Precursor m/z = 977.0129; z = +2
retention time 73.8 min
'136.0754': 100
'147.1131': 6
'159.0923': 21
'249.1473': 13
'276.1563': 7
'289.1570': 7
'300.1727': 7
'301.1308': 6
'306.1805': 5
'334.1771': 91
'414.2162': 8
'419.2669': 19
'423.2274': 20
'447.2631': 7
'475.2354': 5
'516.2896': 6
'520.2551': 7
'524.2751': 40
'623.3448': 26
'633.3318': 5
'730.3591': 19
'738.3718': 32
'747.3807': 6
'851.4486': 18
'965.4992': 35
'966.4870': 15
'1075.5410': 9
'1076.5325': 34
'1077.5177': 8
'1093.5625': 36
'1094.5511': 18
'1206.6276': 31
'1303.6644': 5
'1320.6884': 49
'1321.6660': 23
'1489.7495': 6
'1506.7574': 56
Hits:
* IGYIWNIQNIDVTFEK | 0.99
Modifications: none
Error: +3.5 ppm
Bond coverage: 13 of 15
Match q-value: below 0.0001
Source protein: DUF945 domain-containing protein (BruAb1_0769, Q57DZ7)
Residues: 183-198
Protein's organism: Brucella abortus
Explained peaks: immonium Y at 136.08, y1+ at 147.11, immonium W at 159.09, y2+ at 276.16, IW internal at 300.17, WN internal at 301.13, a3+ at 306.18, b3+ at 334.18, IWN internal at 414.22, a4+ at 419.27, y3+ at 423.23, b4+ at 447.26, GYIW internal at 520.26, y4+ at 524.28, y5+ at 623.34, b5+ at 633.33, b6-NH3+ at 730.36, y6+ at 738.37, b6+ at 747.38, y7+ at 851.45, y8+ at 965.50, y9-H2O+ at 1075.54, y9-NH3+ at 1076.53, y9+ at 1093.56, y10+ at 1206.63, y11-NH3+ at 1303.66, y11+ at 1320.69, y12-NH3+ at 1489.75, y12+ at 1506.76

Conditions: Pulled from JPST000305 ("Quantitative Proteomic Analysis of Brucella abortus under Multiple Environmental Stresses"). Species: Brucella abortus. Sample conditions: strain: 104-M; material: cells. The peptides result from digestion with trypsin. Spectra from Q Exactive.